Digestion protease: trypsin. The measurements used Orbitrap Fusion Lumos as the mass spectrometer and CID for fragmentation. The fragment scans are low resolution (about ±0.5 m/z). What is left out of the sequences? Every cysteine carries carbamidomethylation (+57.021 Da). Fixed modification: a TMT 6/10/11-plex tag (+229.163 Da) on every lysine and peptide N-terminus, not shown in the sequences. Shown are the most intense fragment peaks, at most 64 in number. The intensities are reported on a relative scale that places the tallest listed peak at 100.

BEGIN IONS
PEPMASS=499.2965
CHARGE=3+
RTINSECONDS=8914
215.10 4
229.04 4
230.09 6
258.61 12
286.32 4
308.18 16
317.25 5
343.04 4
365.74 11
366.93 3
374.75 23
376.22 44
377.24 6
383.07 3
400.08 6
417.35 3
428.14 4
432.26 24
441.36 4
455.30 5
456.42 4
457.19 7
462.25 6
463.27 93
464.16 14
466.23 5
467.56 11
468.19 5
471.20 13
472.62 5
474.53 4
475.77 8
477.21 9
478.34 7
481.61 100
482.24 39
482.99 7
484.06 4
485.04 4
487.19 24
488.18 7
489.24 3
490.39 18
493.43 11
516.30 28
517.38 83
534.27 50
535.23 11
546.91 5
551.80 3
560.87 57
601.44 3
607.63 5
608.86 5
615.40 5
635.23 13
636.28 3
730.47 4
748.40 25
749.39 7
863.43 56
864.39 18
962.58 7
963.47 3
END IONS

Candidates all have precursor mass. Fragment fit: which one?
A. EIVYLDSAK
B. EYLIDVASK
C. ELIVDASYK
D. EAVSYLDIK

Best fit: B
How many b and y ions does each candidate match? 5 for A, 10 for B, 3 for C and 4 for D.

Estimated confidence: 0.99
What each peak is:
- 376.22: y1
- 463.27: y2
- 534.27: y3
- 317.25: y4^2+
- 635.23: b3
- 863.43: b5
- 432.26: b5^2+
- 962.58: b6
- 481.61: b6^2+
- 517.38: b7^2+
- 560.87: b8^2+
- 516.30: y3-H2O
- 615.40: y4-H2O
- 308.18: y4-H2O^2+
- 365.74: b4-H2O^2+ or y5-H2O^2+
- 374.75: y5^2+ or b4^2+
- 748.40: y5 or b4
- 493.43: prec-H2O^3+
- 377.24: y1 M+1
- 464.16: y2 M+1
- 535.23: y3 M+1
- 636.28: b3 M+1
- 864.39: b5 M+1
- 963.47: b6 M+1